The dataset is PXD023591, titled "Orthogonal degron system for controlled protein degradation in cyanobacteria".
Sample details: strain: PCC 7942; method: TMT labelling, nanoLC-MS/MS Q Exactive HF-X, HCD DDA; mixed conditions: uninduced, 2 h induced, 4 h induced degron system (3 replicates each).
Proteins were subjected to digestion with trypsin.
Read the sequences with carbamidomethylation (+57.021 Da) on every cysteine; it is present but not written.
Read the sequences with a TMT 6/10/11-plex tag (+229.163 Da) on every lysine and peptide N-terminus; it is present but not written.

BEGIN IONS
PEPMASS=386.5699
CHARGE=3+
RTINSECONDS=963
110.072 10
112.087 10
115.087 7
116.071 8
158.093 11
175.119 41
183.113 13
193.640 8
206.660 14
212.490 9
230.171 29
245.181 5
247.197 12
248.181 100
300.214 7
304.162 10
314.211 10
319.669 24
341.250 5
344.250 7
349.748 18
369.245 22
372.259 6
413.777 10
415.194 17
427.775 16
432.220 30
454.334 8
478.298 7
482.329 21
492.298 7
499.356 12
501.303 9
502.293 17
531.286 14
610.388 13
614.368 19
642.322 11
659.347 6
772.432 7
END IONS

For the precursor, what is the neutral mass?
1156.688 Da = 3 × (m/z − 1.00728).

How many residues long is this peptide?
7 residues.

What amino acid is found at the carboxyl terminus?
That is arginine (R).

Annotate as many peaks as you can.
m/z 112.087: Imm-R-NH3
m/z 158.093: y1-NH3
m/z 175.119: y1
m/z 193.640: b1++
m/z 230.171: intact tag
m/z 304.162: y2
m/z 314.211: b3++
m/z 415.194: y3-NH3
m/z 427.775: b5++
m/z 432.220: y3
m/z 482.329: b2-NH3
m/z 492.298: b6++
m/z 499.356: b2
m/z 531.286: y4
m/z 610.388: b3-NH3
m/z 642.322: y5-NH3
m/z 659.347: y5
m/z 772.432: y6

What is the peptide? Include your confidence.
1) RLQVQER (0.99)

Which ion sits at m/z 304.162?
For m/z 304.162, the assignment is y2: the last 2 residues (ER), charge 1+.

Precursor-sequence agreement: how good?
The calculated m/z equals 386.5699; accordingly, the error equals -0.1 ppm.

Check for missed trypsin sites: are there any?
Uncut after R1; total 1.